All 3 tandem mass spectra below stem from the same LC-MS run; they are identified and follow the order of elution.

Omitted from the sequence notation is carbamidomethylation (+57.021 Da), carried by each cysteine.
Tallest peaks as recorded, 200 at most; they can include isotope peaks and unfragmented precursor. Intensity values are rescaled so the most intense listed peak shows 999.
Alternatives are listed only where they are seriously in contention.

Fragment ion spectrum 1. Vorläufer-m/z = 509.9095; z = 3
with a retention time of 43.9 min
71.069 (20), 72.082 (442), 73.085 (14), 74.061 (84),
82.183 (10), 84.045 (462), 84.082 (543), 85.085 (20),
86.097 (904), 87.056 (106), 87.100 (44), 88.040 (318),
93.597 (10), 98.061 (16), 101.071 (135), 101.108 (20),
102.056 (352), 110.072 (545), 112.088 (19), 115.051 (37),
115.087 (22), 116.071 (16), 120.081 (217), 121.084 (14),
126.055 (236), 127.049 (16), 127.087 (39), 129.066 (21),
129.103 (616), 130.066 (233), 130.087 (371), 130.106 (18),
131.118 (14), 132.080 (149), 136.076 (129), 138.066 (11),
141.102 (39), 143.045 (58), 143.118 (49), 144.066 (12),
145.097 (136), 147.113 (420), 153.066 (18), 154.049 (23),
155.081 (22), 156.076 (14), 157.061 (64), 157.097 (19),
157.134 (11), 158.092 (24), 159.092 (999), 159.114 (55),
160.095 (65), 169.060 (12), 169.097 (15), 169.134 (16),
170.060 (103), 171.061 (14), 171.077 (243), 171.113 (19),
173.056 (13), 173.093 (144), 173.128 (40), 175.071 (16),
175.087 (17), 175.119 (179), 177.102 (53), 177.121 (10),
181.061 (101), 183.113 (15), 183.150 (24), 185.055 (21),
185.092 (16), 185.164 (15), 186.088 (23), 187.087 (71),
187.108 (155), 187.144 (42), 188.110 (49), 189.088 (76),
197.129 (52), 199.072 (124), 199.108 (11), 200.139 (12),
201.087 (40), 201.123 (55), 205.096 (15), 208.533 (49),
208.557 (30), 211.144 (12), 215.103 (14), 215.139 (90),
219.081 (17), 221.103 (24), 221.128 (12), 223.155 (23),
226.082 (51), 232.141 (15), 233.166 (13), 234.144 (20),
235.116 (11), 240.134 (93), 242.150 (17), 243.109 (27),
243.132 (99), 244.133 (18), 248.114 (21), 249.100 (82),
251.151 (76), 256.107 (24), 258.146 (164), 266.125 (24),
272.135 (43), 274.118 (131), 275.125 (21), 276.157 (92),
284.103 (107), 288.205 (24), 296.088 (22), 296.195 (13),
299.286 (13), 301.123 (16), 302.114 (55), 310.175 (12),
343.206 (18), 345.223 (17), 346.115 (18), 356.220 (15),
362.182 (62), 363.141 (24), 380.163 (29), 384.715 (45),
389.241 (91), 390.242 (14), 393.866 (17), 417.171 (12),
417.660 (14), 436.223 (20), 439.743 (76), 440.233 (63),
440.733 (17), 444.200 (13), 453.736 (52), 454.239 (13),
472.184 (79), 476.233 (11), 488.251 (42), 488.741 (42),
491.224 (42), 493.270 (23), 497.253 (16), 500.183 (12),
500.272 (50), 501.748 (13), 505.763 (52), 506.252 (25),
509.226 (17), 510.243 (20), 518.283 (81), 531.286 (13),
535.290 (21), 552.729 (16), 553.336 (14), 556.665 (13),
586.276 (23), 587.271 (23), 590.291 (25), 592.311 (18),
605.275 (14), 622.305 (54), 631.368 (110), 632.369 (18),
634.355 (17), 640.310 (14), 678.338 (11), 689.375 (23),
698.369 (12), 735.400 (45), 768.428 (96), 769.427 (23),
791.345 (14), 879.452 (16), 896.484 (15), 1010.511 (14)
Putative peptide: ESDWNQHLELEK (confidence 99%)
Molecular formula: C66H98N18O24 | Calculated monoisotopic mass: 1526.7001 Da | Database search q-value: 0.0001 | Neutral mass: 1526.707 Da | Stretches of unproven order: E1-W4
Interpreted peaks:
147.113 → y_1
74.061 → y_1(2+)
276.157 → y_2
389.241 → y_3
518.283 → y_4
631.368 → y_5
768.428 → y_6
384.715 → y_6(2+)
896.484 → y_7
505.763 → y_8(2+)
129.103 → y_1-H2O
130.087 → y_1-NH3
258.146 → y_2-H2O
500.272 → y_4-H2O
879.452 → y_7-NH3
439.743 → y_7-H2O(2+)
440.233 → y_7-NH3(2+)
497.253 → y_8-NH3(2+)
590.291 → y_9-NH3(2+)
199.072 → b_2-H2O
500.183 → b_4-H2O
102.056 → a_1
189.088 → a_2
223.155 → internal HL-CO
243.109 → internal NQ
251.151 → internal HL
266.125 → internal QH
274.118 → internal DW-CO
302.114 → internal DW
356.220 → internal LEL
84.045 → imm E-H2O
84.082 → imm K-NH3
86.097 → imm L/I
87.056 → imm N
88.040 → imm D
101.071 → imm Q
101.108 → imm K
110.072 → imm H
159.092 → imm W
85.085 → imm K-NH3+i
87.100 → imm L/I+i
130.106 → y_1-H2O+i
160.095 → imm W+i
390.242 → y_3+i
440.733 → y_7-NH3(2+)+i
632.369 → y_5+i
769.427 → y_6+i

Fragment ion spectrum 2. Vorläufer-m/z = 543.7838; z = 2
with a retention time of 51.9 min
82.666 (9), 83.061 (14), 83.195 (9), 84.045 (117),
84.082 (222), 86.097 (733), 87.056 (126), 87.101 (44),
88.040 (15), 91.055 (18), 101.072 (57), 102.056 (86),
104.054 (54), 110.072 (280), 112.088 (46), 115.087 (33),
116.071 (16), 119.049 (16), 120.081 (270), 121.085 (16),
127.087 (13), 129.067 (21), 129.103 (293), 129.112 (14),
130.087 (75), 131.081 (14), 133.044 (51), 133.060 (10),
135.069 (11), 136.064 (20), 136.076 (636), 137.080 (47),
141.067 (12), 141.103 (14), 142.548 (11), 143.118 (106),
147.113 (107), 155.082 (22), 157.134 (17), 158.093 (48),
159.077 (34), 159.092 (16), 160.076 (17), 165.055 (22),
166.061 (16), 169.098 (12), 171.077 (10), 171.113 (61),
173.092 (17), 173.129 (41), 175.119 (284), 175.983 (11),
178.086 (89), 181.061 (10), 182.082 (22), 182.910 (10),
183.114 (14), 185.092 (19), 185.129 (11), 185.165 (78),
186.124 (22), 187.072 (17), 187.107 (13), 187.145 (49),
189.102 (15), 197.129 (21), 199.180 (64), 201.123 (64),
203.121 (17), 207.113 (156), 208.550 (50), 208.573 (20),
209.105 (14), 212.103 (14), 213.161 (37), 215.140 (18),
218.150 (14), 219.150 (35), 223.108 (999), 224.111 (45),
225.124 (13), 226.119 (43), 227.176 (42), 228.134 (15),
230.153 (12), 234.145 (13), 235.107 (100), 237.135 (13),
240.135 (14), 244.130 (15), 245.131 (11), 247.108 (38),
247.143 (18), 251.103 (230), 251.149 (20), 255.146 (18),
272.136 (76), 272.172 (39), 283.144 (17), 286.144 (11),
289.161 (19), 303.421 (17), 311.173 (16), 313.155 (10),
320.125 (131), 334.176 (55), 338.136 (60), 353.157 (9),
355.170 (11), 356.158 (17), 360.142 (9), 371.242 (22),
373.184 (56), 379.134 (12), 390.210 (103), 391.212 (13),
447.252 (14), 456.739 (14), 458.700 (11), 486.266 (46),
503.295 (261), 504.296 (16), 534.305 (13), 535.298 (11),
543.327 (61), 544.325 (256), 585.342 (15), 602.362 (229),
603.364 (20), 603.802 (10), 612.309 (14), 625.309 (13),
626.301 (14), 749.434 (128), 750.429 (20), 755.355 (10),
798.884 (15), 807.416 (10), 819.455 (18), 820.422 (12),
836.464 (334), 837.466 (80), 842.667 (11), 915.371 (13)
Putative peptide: SYSFVLTNR (confidence 99%)
Molecular formula: C49H75N13O15 | Calculated monoisotopic mass: 1085.5506 Da | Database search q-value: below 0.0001 | Neutral mass: 1085.553 Da | Stretches of unproven order: S1-Y2
Interpreted peaks:
175.119 → y_1
289.161 → y_2
390.210 → y_3
503.295 → y_4
602.362 → y_5
749.434 → y_6
836.464 → y_7
251.103 → b_2
338.136 → b_3
158.093 → y_1-NH3
272.136 → y_2-NH3
373.184 → y_3-NH3
486.266 → y_4-NH3
585.342 → y_5-NH3
320.125 → b_3-H2O
223.108 → a_2
185.165 → internal VL-CO
187.145 → internal LT-CO
197.129 → internal LT-H2O
207.113 → internal SF-CO
213.161 → internal VL
215.140 → internal LT
219.150 → internal FV-CO
235.107 → internal SF
247.143 → internal FV
334.176 → internal SFV
86.097 → imm L/I
87.056 → imm N
112.088 → imm R-NH3
120.081 → imm F
129.112 → imm R
136.076 → imm Y
87.101 → imm L/I+i
121.085 → imm F+i
137.080 → imm Y+i
224.111 → a_2+i
391.212 → y_3+i
504.296 → y_4+i
603.364 → y_5+i
837.466 → y_7+i

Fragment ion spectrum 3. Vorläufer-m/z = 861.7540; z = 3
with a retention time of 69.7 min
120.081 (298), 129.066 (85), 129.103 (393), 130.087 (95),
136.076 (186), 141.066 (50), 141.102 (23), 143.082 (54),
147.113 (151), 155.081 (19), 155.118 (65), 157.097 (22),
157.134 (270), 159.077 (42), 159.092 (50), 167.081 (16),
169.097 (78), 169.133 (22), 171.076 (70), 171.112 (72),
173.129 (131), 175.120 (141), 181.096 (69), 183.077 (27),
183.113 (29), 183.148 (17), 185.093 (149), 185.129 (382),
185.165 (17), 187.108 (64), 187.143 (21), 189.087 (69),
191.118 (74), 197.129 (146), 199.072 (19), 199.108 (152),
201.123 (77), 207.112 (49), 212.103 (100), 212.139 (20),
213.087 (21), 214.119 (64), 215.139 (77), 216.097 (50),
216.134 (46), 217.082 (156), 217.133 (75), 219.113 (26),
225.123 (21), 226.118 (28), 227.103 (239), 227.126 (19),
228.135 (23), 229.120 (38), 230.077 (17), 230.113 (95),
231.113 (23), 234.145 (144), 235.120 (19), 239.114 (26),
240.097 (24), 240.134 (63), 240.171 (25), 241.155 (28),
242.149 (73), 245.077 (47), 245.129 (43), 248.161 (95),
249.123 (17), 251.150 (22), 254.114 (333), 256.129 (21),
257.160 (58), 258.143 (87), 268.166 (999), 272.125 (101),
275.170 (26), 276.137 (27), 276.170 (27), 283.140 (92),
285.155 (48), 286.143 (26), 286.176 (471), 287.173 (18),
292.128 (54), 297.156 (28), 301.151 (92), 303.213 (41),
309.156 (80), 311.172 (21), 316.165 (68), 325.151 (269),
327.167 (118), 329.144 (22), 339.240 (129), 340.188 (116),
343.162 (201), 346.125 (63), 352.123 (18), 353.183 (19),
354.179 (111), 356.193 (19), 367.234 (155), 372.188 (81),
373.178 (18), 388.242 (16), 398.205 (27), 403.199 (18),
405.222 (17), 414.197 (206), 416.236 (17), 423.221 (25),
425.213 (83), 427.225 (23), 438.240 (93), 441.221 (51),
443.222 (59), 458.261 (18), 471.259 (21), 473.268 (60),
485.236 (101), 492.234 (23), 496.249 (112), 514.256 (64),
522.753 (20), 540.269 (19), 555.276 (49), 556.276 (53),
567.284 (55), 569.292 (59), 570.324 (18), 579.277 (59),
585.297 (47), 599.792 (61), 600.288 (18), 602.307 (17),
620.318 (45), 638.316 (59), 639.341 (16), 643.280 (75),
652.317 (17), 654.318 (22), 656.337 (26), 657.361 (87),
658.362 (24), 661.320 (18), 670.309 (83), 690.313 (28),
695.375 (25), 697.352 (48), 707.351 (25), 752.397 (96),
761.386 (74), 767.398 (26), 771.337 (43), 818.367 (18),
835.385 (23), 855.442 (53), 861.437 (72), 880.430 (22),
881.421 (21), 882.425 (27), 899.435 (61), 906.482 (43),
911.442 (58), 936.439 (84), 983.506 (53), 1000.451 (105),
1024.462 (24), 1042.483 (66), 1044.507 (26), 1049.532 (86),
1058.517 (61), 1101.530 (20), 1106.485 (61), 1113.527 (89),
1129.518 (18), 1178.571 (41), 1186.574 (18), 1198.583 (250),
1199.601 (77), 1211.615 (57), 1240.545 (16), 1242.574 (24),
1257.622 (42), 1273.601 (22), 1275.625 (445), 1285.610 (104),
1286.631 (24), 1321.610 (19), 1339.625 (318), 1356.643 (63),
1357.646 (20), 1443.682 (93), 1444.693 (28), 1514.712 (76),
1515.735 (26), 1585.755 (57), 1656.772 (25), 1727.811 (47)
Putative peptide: (ac)-AASAAAASAAAAAAASASPGPGEGSAGGEKR (confidence 90%)
Molecular formula: C104H171N35O42 | Calculated monoisotopic mass: 2582.2321 Da | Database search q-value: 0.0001 | Neutral mass: 2582.240 Da | Stretches of unproven order: A1-A2, S8-A11, P21-E23, G24-E29
Interpreted peaks:
175.120 → y_1
303.213 → y_2
761.386 → y_8
1044.507 → y_11
522.753 → y_11(2+)
1101.530 → y_12
1198.583 → y_13
599.792 → y_13(2+)
1285.610 → y_14
1356.643 → y_15
1443.682 → y_16
1514.712 → y_17
1585.755 → y_18
1656.772 → y_19
1727.811 → y_20
185.093 → b_2
272.125 → b_3
343.162 → b_4
414.197 → b_5
485.236 → b_6
556.276 → b_7
471.259 → y_4-H2O
372.188 → y_8-H2O(2+)
1339.625 → y_15-NH3
670.309 → y_15-NH3(2+)
167.081 → b_2-H2O
254.114 → b_3-H2O
325.151 → b_4-H2O
157.097 → a_2
212.103 → internal GPG
214.119 → internal AAA
216.097 → internal GSA
230.113 → internal ASA
256.129 → internal ASP
285.155 → internal AAAA
301.151 → internal ASAA
309.156 → internal PGPG
1357.646 → y_15+i
1444.693 → y_16+i
Probably mixed in: KLGGDVSPTQIDVSQFGSFKEDTK [z=3] - y_1 147.113, y_2 248.161, b_6 570.324, y_6 767.398, y_8 911.442, y_9 1058.517, y_10 1186.574, y_11 1273.601

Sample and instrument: Sample species: Felis catus. Resource study building a PeptideAtlas of the domestic cat proteome from immortalized feline cell lines, several tissues and serum using DDA proteomics. Tissues come from a single healthy cat, acquired as technical replicate runs; the aim is identification coverage, not comparison between groups. Sample details: material: brain tissue; health: healthy. For digestion, trypsin was used. Spectra were acquired by HCD fragmentation; the instrument was Q Exactive HF.